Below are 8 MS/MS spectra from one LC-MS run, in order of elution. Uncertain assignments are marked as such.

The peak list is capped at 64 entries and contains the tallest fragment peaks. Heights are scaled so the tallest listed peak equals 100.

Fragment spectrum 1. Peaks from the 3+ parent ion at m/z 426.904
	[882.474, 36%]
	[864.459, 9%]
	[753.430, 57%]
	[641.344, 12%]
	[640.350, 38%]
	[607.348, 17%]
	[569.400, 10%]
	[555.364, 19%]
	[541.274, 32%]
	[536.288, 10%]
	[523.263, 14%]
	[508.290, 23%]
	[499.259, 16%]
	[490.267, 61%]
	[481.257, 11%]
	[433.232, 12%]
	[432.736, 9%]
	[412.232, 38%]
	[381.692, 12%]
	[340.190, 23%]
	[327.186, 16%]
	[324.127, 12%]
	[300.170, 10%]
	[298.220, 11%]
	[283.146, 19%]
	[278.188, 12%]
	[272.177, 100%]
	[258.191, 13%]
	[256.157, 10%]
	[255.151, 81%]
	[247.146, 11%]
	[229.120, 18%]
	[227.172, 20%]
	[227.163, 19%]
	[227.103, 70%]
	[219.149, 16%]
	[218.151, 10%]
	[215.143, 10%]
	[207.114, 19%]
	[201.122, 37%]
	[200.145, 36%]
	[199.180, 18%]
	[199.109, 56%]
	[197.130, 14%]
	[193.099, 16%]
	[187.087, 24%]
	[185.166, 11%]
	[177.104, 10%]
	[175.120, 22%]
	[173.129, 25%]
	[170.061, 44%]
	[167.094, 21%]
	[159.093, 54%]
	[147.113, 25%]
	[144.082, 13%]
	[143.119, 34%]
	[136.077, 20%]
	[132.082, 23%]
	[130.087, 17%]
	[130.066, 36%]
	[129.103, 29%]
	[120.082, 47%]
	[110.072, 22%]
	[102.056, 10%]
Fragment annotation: y1 (147.113); y2 (218.151); y3 (412.232); y4 (541.274); y5 (640.350); y6 (753.430); y7 (882.474); y8^2 (490.267); b2 (300.170); y1-18 (129.103); y1-17 (130.087); y2-17 (201.122); y4-18 (523.263); y7-18 (864.459); y7-18^2 (432.736); y7-17^2 (433.232); y8-18^2 (481.257); a2 (272.177); int. LPE (340.190); int. LVEH[Carbamidomethyl] (536.288); Imm-E (102.056); Imm-H (110.072); Imm-W (159.093)
ID: WLPELVEH[Carbamidomethyl]AK (favoured, 75%) or none of these (outside chance, 25%)

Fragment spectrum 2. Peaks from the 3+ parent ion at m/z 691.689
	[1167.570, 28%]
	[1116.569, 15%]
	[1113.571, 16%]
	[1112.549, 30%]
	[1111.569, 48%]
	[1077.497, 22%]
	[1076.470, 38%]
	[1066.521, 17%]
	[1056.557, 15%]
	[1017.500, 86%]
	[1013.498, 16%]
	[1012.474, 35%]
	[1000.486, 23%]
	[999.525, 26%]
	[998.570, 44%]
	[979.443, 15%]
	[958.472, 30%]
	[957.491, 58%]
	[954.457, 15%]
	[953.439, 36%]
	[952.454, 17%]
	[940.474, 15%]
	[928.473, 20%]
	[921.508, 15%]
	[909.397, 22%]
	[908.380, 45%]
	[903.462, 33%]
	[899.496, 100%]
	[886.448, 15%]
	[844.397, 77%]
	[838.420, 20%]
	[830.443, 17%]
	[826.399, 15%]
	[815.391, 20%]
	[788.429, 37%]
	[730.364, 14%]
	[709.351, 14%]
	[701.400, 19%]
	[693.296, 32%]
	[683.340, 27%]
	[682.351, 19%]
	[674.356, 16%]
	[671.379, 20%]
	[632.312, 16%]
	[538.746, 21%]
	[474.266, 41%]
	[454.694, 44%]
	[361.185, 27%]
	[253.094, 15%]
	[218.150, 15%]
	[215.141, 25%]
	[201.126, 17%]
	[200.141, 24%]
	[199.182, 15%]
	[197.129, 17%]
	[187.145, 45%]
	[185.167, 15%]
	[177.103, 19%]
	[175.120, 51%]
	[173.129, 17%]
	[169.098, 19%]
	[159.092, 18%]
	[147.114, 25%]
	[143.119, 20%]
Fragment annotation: y1 (175.120); y3 (361.185); y4 (474.266); y6 (701.400); y7 (788.429); y8 (903.462); y9 (1017.500); y10 (1116.569); b7 (730.364); b8 (844.397); b9 (957.491); b10 (1056.557); y8-17 (886.448); y9-17 (1000.486); y18-18^2 (999.525); b8-18 (826.399); b9-17 (940.474)
ID: GATLSHYNIVNN[Deamidated]SNILGER (secure, 98%)
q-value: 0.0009
Protein match: Medium-chain acyl-CoA ligase ACSF2, mitochondrial (ACSF2, Q96CM8)
Position in protein: 272-290
Order not fixed by the main ion series: G1-Y7, N14-I15, G17-E18

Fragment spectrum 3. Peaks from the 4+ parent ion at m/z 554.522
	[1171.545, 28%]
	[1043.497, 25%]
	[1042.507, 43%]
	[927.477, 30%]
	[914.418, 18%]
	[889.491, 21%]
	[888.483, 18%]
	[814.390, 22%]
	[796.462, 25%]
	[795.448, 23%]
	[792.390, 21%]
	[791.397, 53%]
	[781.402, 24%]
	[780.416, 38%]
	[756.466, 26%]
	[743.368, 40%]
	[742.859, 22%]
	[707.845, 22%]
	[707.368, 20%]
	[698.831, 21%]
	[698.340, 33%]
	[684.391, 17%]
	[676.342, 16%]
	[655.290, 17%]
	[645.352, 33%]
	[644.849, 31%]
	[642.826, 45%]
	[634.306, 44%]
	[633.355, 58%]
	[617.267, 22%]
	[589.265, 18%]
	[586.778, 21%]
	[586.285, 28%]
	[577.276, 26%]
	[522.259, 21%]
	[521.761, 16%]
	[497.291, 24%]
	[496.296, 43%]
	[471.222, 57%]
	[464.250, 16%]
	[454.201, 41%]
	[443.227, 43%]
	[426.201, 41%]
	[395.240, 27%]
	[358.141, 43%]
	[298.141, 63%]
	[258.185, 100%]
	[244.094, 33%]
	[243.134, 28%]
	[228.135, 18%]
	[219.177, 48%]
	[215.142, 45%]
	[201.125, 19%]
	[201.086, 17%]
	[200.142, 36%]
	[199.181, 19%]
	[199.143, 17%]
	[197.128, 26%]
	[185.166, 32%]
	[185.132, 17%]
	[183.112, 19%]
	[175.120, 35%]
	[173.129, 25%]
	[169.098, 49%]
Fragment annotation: -
ID: not identified

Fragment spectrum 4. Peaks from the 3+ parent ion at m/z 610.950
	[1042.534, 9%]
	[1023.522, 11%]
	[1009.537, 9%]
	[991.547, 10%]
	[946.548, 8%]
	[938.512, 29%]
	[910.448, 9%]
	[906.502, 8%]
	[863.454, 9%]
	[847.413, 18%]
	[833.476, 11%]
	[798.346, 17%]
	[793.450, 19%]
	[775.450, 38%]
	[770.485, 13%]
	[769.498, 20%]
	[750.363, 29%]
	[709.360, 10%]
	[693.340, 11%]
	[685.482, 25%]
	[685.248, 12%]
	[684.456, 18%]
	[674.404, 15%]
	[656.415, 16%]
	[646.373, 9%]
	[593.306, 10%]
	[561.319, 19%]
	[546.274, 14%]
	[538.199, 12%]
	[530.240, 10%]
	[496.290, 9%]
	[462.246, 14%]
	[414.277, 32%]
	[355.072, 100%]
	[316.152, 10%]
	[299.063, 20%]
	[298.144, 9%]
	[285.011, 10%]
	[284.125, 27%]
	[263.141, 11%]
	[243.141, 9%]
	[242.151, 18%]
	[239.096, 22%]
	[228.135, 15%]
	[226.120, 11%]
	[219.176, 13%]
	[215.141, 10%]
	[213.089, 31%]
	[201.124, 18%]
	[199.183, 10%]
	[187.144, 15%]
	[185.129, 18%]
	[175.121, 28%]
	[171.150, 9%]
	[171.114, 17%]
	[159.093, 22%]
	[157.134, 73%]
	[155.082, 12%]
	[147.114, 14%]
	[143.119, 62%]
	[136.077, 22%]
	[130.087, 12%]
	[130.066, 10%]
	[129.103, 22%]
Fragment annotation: y1 (175.121); y5 (546.274); y6 (693.340); y7 (750.363); y8 (847.413); b5 (538.199); b6 (685.248); b7 (798.346); Imm-W (159.093)
ID: [Formyl]-DEAGHFLWPGFGENAR (outside chance, 35%) or none of these (favoured, 65%)

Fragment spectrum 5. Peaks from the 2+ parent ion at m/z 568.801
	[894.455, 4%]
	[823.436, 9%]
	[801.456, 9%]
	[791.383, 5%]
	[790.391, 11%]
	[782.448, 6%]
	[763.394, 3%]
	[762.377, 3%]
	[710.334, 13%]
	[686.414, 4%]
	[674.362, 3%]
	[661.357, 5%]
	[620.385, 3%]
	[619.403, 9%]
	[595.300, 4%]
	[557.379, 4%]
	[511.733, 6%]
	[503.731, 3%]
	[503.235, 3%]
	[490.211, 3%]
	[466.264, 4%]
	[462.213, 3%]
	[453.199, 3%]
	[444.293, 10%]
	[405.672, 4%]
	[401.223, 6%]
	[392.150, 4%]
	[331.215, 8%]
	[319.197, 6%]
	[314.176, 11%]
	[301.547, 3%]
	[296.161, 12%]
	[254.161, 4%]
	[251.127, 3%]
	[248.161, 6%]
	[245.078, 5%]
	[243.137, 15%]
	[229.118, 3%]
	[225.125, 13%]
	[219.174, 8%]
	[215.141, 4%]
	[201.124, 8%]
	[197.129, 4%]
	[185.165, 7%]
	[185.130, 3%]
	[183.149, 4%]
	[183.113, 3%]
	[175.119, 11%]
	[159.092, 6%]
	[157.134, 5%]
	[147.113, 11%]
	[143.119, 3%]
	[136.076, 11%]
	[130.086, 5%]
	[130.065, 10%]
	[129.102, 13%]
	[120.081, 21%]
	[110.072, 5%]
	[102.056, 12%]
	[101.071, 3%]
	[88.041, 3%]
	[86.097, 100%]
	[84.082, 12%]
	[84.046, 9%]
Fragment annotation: y1 (147.113); y2 (248.161); y3 (319.197); y4 (466.264); y5 (595.300); y6 (710.334); y7 (823.436); y8 (894.455); b2 (243.137); b3 (314.176); y1-18 (129.102); y1-17 (130.086); b2-18 (225.125); b3-18 (296.161); a2 (215.141); int. AL-28 (157.134); int. AL (185.130); int. LD-28 (201.124); int. LD (229.118); int. DE (245.078); Imm-E-18 (84.046); Imm-K-17 (84.082); Imm-L/I (86.097); Imm-D (88.041); Imm-E (102.056); Imm-F (120.081)
ID: [Formyl]-ITALDEFATK (probable, 90%)
Protein match: Spectrin alpha chain, non-erythrocytic 1 (SPTAN1, Q13813)
Position in protein: 523-532
Order not fixed by the main ion series: I1-T2

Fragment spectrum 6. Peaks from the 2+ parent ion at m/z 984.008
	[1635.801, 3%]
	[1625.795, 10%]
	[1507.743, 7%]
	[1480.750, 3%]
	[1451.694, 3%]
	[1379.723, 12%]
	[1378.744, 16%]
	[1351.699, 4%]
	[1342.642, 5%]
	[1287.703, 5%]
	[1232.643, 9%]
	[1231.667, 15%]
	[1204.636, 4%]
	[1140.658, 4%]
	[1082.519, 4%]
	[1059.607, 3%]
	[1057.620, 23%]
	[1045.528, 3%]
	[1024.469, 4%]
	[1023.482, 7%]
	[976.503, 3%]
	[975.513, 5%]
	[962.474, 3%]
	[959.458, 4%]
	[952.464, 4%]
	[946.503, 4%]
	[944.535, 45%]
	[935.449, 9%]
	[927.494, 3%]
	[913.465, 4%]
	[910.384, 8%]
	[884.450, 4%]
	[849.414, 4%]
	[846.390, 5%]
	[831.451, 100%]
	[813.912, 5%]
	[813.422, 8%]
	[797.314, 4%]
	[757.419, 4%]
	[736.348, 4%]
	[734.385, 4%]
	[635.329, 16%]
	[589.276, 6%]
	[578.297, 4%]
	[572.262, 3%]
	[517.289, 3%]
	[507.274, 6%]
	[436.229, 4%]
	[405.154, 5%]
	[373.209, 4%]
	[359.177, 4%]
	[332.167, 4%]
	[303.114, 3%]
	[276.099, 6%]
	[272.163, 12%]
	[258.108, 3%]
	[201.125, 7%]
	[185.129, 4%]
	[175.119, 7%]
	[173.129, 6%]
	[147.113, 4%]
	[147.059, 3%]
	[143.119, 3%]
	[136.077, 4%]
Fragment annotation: y1 (175.119); y3 (436.229); y4 (507.274); y5 (578.297); y6 (635.329); y7 (734.385); y8 (831.451); y9 (944.535); y10 (1057.620); y11 (1204.636); y12 (1351.699); y13 (1480.750); b3 (359.177); b7 (910.384); b8 (1023.482); y9-17 (927.494); y11-64 (1140.658); b7-64 (846.390); int. QE (258.108)
ID: [Carbamyl]-LAMQEFM[Oxidation]ILPVGAANFR (favoured, 70%) or none of these (outside chance, 30%)

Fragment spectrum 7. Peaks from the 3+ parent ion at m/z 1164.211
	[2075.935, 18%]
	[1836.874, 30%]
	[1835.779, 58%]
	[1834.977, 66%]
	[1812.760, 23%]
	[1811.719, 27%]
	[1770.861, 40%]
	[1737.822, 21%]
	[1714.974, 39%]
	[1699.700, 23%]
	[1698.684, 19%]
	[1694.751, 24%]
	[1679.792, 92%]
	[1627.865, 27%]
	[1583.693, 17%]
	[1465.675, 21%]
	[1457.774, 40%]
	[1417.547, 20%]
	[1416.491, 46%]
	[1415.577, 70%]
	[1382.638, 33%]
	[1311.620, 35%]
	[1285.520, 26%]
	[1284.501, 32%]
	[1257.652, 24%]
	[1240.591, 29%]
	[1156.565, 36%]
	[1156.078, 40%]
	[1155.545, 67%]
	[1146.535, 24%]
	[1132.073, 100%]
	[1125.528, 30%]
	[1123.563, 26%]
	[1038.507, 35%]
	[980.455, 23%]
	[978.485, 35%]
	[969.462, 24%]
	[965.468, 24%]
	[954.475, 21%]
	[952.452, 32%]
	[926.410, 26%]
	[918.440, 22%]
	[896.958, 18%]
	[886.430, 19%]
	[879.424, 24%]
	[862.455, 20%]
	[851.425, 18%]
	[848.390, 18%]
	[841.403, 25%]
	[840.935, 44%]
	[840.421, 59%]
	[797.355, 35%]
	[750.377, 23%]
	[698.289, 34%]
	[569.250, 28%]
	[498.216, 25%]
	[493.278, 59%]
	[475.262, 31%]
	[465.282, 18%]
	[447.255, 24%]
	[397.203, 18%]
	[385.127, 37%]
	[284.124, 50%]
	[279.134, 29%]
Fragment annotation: y6 (750.377); y7 (879.424); y8 (978.485); y10 (1240.591); y11 (1311.620); y12 (1382.638); y15^2 (840.421); y16^2 (896.958); y17^2 (954.475); y19^2 (1038.507); b3 (385.127); b4 (498.216); b5 (569.250); b6 (698.289); b7 (797.355); b8 (926.410); b11 (1284.501); b12 (1415.577); b15 (1698.684); b29-18^2 (1583.693); int. PAD (284.124); b15 iso1 (1699.700)
ID: SHC[Carbamidomethyl]IAEVENDEMPADLPSLAADFVESK[Methyl]DVC[Carbamidomethyl]K (uncertain, 60%) or SHC[Carbamidomethyl]IAEVENDEMPADLPSLAADFVESKD[Methyl]VC[Carbamidomethyl]K (outside chance, 15%) or SHC[Carbamidomethyl]IAEVENDEMPADLPSLAADFVESKDVC[Carbamidomethyl]K[Methyl] (outside chance, 5%) or none of these (outside chance, 20%)
Protein match: Albumin (ALB, P02768)
Position in protein: 311-341

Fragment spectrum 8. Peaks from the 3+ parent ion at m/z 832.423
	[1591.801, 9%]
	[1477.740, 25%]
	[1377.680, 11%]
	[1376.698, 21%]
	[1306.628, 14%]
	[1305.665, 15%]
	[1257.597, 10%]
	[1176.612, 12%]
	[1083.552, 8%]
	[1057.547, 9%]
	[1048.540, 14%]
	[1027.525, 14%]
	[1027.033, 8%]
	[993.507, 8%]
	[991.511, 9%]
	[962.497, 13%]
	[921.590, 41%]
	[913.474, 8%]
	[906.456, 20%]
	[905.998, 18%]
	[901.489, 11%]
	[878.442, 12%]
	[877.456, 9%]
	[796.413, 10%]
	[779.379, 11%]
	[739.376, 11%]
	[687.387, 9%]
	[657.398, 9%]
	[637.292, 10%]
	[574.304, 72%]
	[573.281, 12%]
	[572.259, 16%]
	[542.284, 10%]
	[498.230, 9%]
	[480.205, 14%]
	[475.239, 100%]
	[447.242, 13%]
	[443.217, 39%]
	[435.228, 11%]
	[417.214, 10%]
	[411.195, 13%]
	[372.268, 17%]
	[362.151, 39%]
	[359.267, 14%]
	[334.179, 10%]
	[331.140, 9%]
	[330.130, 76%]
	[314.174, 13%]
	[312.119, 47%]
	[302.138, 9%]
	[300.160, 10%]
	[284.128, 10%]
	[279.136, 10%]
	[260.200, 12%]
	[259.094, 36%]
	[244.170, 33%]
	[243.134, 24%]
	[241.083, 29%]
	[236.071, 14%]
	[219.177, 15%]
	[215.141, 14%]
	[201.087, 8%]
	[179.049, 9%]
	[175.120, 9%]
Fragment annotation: y2 (244.170); y3 (372.268); y5 (657.398); y7 (901.489); y8 (1048.540); y9 (1176.612); y10 (1305.665); y11 (1376.698); y12 (1477.740); y12^2 (739.376); y14^2 (877.456); y16^2 (962.497); y17^2 (1027.033); y18^2 (1083.552); b2 (259.094); b3 (330.130); b4 (443.217); b5 (572.259); b2-18 (241.083); b3-18 (312.119); a3 (302.138); int. ELG (300.160); int. AIE (314.174); int. LGY (334.179); int. GYLT (435.228)
ID: [Formyl]-ETAIELGYLTAEQFDEWVKPK (probable, 90%)
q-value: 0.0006
Protein match: Fumarate hydratase, mitochondrial (FH, P07954)
Position in protein: 484-504
Order not fixed by the main ion series: E1-T2, L6-G7, Y8-L9, D15-E16, W17-V18, P20-K21

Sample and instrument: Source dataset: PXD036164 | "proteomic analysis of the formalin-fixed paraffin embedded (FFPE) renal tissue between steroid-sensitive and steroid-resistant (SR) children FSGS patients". Material from Homo sapiens was analysed. Experimental condition: material: kidney biopsy, formalin-fixed paraffin-embedded; clinical group: focal segmental glomerulosclerosis (children). Digested with trypsin. Setup: Q Exactive HF, HCD.